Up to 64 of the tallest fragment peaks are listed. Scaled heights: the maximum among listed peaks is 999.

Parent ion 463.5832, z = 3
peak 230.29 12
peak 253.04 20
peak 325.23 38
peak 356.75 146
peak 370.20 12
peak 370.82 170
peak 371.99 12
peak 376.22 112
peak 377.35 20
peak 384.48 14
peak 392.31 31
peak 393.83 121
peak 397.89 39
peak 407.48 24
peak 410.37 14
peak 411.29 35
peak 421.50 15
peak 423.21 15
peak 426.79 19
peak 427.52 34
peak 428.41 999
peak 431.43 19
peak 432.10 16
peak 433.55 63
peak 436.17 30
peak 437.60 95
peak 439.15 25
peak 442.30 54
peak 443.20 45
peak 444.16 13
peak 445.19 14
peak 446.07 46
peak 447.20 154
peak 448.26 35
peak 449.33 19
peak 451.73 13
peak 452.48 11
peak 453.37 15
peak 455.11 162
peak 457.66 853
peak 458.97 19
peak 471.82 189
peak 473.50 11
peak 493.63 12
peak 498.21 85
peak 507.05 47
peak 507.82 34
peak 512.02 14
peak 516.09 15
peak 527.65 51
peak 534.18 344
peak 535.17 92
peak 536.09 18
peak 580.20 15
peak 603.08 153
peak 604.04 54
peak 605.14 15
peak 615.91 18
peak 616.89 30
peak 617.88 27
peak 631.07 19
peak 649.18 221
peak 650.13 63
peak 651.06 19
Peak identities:
376.22 → y1+
447.20 → y2+
534.18 → y3+
649.18 → y4+
325.23 → y4++
393.83 → y5++
603.08 → b4+
370.82 → b5++
428.41 → b6++
471.82 → b7++
498.21 → b8-H2O++
457.66 → precursor-H2O+++
377.35 → y1+ isotope
448.26 → y2+ isotope
535.17 → y3+ isotope
604.04 → b4+ isotope
650.13 → y4+ isotope
Rank 1: (+229.16)-AAAC(+57.02)HDSAK(+229.16) 99%
PTMs: a TMT 6/10/11-plex tag on the N-terminus, carbamidomethylation on C4 and a TMT 6/10/11-plex tag on K9; Molecular formula: C52[13C]8H99N15[15N]2O18S; Calculated monoisotopic mass: 1387.7284 Da; Precursor error: -0.4 ppm; Share of listed intensity explained: 72%; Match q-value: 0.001; Protein's organism: Mus musculus; Observed mass: 1387.728 Da

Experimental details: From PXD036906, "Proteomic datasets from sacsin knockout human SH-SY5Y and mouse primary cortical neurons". Organism(s): Mus musculus. The sample was digested using trypsin. Fragmentation | CID. Fragment tolerance: 0.5 m/z.